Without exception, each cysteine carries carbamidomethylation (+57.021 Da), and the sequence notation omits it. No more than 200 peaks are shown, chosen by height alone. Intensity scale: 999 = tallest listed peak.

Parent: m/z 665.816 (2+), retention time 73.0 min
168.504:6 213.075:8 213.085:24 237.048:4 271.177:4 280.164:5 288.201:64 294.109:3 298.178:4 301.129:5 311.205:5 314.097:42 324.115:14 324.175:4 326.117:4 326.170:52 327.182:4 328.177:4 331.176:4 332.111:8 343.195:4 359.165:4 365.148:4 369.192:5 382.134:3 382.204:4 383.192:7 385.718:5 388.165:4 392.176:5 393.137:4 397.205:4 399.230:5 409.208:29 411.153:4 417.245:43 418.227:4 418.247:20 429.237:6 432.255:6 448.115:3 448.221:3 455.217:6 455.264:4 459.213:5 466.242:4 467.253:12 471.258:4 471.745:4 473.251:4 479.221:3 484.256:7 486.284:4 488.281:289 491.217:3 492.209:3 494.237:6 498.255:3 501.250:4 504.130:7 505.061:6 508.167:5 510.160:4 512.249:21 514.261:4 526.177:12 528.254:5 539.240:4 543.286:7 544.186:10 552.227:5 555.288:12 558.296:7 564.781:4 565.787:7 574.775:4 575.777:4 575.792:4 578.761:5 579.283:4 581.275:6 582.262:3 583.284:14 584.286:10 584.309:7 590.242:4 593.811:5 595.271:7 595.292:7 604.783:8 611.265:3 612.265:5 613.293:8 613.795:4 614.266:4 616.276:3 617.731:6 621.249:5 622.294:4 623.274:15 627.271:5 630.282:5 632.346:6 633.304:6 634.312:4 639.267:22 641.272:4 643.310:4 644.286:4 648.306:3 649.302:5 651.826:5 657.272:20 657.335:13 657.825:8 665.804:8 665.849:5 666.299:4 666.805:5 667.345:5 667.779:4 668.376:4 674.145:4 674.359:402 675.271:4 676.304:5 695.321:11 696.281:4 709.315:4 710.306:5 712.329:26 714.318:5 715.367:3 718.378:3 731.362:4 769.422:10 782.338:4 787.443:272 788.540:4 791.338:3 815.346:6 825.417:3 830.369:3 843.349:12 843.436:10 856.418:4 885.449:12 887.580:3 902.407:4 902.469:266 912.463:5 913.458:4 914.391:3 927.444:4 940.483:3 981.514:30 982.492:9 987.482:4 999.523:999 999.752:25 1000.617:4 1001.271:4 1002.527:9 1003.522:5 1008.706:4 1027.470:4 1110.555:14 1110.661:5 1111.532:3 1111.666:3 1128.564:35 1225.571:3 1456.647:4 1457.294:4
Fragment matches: 288.201 = y(2); 417.245 = y(3); 488.281 = y(4); 674.359 = y(5); 787.443 = y(6); 902.469 = y(7); 999.523 = y(8); 1128.564 = y(9); 564.781 = y(9)^2; 332.111 = b(3); 544.186 = b(5); 657.272 = b(6); 843.349 = b(7); 914.391 = b(8); 271.177 = y(2)-NH3; 399.230 = y(3)-H2O; 471.258 = y(4)-NH3; 657.335 = y(5)-NH3; 885.449 = y(7)-NH3; 981.514 = y(8)-H2O; 982.492 = y(8)-NH3; 1110.555 = y(9)-H2O; 1111.532 = y(9)-NH3; 314.097 = b(3)-H2O; 411.153 = b(4)-H2O; 526.177 = b(5)-H2O; 213.085 = int PD; 326.170 = int PDL; 512.249 = int PDLW; 583.284 = int PDLWA; 712.329 = int PDLWAE; 418.247 = y(3) M+1; 584.286 = int PDLWA M+1
Proposed sequence: DSEPDLWAELR
Conf.: 99%
PTMs: none; Molecular formula: C58H87N15O21; Explained intensity: 78%; Backbone bonds with an ion: 8 of 10; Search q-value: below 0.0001; Measured neutral mass: 1329.617 Da; Order not shown by the fragments: D1-S2, L10-R11

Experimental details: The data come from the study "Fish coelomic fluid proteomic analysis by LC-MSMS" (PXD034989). Protein cleavage by trypsin. Mass spectrometer: timsTOF Pro.